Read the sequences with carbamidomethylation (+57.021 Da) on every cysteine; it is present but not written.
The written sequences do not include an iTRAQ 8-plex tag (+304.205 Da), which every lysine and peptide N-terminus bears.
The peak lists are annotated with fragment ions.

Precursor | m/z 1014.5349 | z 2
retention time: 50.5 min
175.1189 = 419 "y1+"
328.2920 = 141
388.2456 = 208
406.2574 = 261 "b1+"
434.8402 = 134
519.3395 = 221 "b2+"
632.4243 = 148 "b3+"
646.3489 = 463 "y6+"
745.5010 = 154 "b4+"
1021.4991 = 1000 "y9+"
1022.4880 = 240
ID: TIILM(+15.99)DPYDAALTDR, 99%
Modifications: oxidation on M5
Chemical formula: C82[13C]7H146N21[15N]O29S
Error: +0.0 ppm
Cleavages seen: 7 of 14
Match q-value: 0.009
Protein: Long-chain-fatty-acid--CoA ligase (A0A5J6BAJ3)
Location: 208-222
Observed mass: 2027.055 Da
Order not fixed by the main ion series: M5-D6, P7-D9, A10-D14

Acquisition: Digestion was done with trypsin. Data acquired on Q Exactive.